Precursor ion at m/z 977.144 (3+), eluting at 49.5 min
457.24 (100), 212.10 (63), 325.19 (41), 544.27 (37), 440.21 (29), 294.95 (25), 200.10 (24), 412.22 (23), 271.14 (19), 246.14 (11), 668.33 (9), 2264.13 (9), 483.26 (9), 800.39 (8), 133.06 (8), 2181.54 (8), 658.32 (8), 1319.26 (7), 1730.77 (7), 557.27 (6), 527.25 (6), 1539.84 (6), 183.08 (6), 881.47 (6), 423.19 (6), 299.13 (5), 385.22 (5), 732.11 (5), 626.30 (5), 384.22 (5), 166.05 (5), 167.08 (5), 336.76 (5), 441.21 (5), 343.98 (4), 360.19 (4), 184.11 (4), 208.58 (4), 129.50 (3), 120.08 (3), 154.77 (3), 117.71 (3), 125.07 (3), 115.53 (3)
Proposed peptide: AQASQATPVNLTNHSYFNLAGQASPNIN selected as M+1
Estimated confidence: very weak, 35%
Not ruled out: AQASQATPVNLTNHSYFN[Deamidated]LAGQASPNIN (very weak, 25%); AQASQATPVNLTN[Deamidated]HSYFNLAGQASPNIN (very weak, 15%); AQASQATPVN[Deamidated]LTNHSYFNLAGQASPNIN (very weak, 15%)
Species: Homo sapiens
Annotated peaks, assuming the first:
m/z 457.24: y4
m/z 212.10: internal PN
m/z 325.19: internal PNI
m/z 544.27: y5
m/z 440.21: y4-17
m/z 200.10: b2
m/z 412.22: internal TPVN
m/z 271.14: b3
m/z 246.14: y2
m/z 800.39: y8
m/z 133.06: y1
m/z 658.32: b7
m/z 557.27: b6
m/z 527.25: y5-17
m/z 183.08: b2-17
m/z 299.13: internal SPN
m/z 360.19: y3
m/z 184.11: internal PN-28
m/z 120.08: imm. F

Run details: The biological source of the sample is Homo sapiens. Which fragmentation method? HCD.